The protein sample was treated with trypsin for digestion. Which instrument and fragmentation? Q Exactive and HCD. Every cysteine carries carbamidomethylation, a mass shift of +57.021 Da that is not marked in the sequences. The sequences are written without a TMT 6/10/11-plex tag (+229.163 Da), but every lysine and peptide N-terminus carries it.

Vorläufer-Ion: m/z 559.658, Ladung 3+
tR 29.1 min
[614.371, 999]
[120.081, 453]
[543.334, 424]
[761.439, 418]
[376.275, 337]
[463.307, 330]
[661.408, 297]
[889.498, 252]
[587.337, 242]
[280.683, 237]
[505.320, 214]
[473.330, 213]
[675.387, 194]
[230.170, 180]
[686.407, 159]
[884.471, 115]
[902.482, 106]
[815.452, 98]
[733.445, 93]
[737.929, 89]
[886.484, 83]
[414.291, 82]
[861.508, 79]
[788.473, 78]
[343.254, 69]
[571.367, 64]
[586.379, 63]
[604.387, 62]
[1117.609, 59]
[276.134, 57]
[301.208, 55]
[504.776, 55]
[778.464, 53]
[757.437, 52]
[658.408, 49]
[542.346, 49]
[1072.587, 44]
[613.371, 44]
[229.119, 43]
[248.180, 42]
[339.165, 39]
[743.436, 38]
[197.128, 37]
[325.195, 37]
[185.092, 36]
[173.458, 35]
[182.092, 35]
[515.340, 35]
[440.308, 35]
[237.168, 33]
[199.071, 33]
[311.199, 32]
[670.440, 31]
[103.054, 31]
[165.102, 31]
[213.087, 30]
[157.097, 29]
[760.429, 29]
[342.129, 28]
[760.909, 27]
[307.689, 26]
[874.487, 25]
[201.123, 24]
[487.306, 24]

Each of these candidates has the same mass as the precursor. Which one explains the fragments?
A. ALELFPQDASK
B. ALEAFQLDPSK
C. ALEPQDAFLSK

The answer is ALEAFQLDPSK, option B.

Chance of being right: 99%
Fragment ions: 376.275 [y(1)], 463.307 [y(2)], 280.683 [y(3)++], 675.387 [y(4)], 788.473 [y(5)], 301.208 [b(1)], 414.291 [b(2)], 543.334 [b(3)], 614.371 [b(4)], 761.439 [b(5)], 889.498 [b(6)], 1117.609 [b(8)], 542.346 [y(3)-H2O], 515.340 [a(3)], 586.379 [a(4)], 733.445 [a(5)], 861.508 [a(6)], 157.097 [int(PS-CO)], 185.092 [int(PS)], 201.123 [int(LD-CO)], 213.087 [int(DP)], 229.119 [int(LD)], 276.134 [int(FQ)], 120.081 [imm F], 230.170 [whole tag]